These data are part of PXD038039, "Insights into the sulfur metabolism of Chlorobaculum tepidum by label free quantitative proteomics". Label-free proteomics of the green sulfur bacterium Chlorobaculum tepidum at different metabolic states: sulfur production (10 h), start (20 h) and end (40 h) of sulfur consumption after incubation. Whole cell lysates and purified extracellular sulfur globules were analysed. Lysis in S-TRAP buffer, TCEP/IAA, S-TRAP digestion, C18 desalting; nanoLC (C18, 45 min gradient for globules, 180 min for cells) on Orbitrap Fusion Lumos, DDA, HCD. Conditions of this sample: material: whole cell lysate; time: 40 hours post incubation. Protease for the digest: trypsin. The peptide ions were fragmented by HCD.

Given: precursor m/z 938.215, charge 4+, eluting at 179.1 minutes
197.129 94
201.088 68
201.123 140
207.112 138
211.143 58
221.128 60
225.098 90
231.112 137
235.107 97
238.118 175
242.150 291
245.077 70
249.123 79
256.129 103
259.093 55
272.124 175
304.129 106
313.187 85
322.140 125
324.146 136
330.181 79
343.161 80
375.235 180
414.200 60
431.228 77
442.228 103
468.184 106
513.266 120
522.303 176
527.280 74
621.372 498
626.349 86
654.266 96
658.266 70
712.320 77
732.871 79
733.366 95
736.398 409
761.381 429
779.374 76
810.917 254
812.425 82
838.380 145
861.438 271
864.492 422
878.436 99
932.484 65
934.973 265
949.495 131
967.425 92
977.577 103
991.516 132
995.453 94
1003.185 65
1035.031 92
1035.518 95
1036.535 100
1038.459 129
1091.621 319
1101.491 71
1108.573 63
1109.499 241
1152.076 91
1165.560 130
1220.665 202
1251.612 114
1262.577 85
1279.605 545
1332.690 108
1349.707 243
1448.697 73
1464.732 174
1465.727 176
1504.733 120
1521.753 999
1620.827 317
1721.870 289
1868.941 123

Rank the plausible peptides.
#1 VAAAEALWHSENPASFSLFTVGDEENLKDVFSIR, 99%

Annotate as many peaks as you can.
1521.753 y13
1279.605 b12
621.372 y5
761.381 y13++
864.492 y7
736.398 y6
1091.621 y9
1620.827 y14
242.150 b3
1721.870 y15
861.438 y15++
934.973 y16++
810.917 y14++
1349.707 y11
1220.665 y10
375.235 y3
1465.727 y12 M+1
522.303 y4
238.118 int PAS-H2O
272.124 int AAE
1464.732 y12
201.123 int SL
207.112 int SF-CO
231.112 int FT-H2O
324.146 int WH
991.516 y17++
949.495 b9
1165.560 b11
322.140 int SFS
1868.941 y16
513.266 b6
1504.733 y13-NH3
1251.612 a12
1332.690 y11-NH3
468.184 int HSEN
304.129 int SFS-H2O
442.228 b5
256.129 int PAS
977.577 y8
235.107 int SF
733.366 y12++ M+1
1035.031 y18++
1152.076 y20++
225.098 int HS
626.349 b7
313.187 b4
1262.577 b12-NH3
812.425 b8
343.161 int AAAE
249.123 int FT
732.871 y12++
245.077 int DE
201.088 int AE
1108.573 y19++
221.128 int FT-CO
259.093 int EE

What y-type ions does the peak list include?
y3, y4, y5, y6, y7, y8, y9, y10, y11, y12, y13, y14, y15, y16, y17, y18, y19 and y20.

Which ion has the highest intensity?
m/z 1521.753 corresponds to y13, i.e. the last 13 residues (GDEENLKDVFSIR), charge 1+.